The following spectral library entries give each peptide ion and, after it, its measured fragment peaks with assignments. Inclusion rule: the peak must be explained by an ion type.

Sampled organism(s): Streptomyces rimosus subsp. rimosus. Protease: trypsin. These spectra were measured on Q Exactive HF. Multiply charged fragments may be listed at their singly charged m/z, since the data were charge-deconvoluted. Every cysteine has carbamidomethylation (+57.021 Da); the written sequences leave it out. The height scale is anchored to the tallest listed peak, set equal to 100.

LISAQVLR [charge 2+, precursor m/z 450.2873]
Mz:72.082, height:30, annotation:imm V
Mz:84.045, height:7, annotation:imm Q-NH3
Mz:86.097, height:100, annotation:imm L/I
Mz:101.071, height:5, annotation:imm Q
Mz:112.087, height:6, annotation:imm R-NH3
Mz:158.092, height:10, annotation:y1-NH3
Mz:175.119, height:48, annotation:y1
Mz:199.181, height:29, annotation:a2
Mz:200.102, height:3, annotation:internal AQ
Mz:227.176, height:3, annotation:b2
Mz:288.203, height:6, annotation:y2
Mz:515.331, height:3, annotation:y4
Mz:673.401, height:41, annotation:y6
Mz:786.482, height:3, annotation:y7
Confidence in the match: 0.90

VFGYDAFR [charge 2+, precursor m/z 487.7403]
Mz:72.082, height:91, annotation:imm V
Mz:112.088, height:11, annotation:imm R-NH3
Mz:120.081, height:72, annotation:imm F
Mz:136.076, height:22, annotation:imm Y
Mz:158.093, height:29, annotation:y1-NH3
Mz:175.120, height:100, annotation:y1
Mz:219.150, height:34, annotation:a2
Mz:229.134, height:9, annotation:b2-H2O
Mz:247.145, height:6, annotation:b2
Mz:286.152, height:43, annotation:b3-H2O
Mz:393.225, height:15, annotation:y3
Mz:508.253, height:8, annotation:y4
Mz:728.338, height:64, annotation:y6
Mz:875.403, height:17, annotation:y7
Confidence in the match: 0.95

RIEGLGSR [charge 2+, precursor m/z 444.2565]
Mz:84.045, height:1, annotation:imm E-H2O
Mz:86.097, height:3, annotation:imm L/I
Mz:102.056, height:1, annotation:imm E
Mz:112.088, height:4, annotation:imm R-NH3
Mz:157.109, height:2, annotation:y1-H2O
Mz:158.093, height:4, annotation:y1-NH3
Mz:175.120, height:8, annotation:y1
Mz:245.126, height:1, annotation:y2-NH3
Mz:302.147, height:1, annotation:y3-NH3
Mz:399.234, height:1, annotation:b3
Mz:435.253, height:2, annotation:prec-H2O^2
Mz:456.258, height:1, annotation:b4
Mz:489.281, height:3, annotation:y5
Mz:569.341, height:2, annotation:b5
Mz:618.322, height:3, annotation:y6
Mz:626.367, height:2, annotation:b6
Mz:685.405, height:1, annotation:a7
Mz:713.396, height:1, annotation:b7
Mz:731.407, height:4, annotation:y7
Mz:887.506, height:100, annotation:prec
Confidence in the match: 0.99